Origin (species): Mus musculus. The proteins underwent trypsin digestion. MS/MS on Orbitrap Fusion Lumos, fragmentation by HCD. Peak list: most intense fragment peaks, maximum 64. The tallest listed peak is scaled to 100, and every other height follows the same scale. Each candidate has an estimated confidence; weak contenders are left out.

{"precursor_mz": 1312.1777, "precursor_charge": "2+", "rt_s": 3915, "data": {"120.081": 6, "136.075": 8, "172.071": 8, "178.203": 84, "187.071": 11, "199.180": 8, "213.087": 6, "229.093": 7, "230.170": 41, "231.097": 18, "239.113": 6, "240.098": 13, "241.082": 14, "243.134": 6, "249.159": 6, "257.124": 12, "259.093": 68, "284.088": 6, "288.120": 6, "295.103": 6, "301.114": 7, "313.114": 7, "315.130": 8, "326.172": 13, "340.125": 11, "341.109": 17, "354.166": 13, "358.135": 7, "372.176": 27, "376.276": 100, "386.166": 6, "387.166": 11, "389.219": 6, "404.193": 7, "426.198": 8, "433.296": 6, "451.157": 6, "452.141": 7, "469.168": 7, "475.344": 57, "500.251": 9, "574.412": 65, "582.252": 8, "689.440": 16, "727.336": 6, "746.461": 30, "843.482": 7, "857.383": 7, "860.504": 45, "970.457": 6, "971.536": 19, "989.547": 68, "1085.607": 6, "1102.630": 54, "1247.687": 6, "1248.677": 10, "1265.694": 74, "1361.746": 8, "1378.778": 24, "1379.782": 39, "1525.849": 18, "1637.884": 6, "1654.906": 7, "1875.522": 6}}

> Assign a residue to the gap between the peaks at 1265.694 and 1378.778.
Between the peaks lies a gap of 113.084, matching leucine or isoleucine (L/I), for which the residue mass is 113.084.

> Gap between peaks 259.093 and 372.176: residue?
The spacing of 113.083 matches leucine or isoleucine (L/I), whose residue mass is 113.084.

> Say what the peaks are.
y1 at 376.28, y2 at 475.34, y3 at 574.41, y4 at 689.44, y5 at 746.46, y6 at 860.50, y7 at 989.55, y8 at 1102.63, y9 at 1265.69, y10 at 1378.78, y11 at 1525.85, b2 at 259.09, b3 at 372.18, b9 at 970.46, y6-NH3 at 843.48, y7-H2O at 971.54, y8-NH3 at 1085.61, y9-H2O at 1247.69, y9-NH3 at 1248.68, y10-NH3 at 1361.75, b2-H2O at 241.08, b3-H2O at 354.17, a2 at 231.10, int. GN at 172.07, int. GE at 187.07, int. GNG at 229.09, int. EI at 243.13, int. QQ at 257.12, int. NGE at 301.11, int. GEQ at 315.13, int. GNGE at 358.14, int. EQQ at 386.17, int. QFI at 389.22, int. QQF at 404.19, immonium F at 120.08, immonium Y at 136.08, cleaved tag at 230.17, y10 M+1 at 1379.78

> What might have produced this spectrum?
- EEIIGNGEQQFIYIENGDVVK[TMT6plex] (prob. 0.99)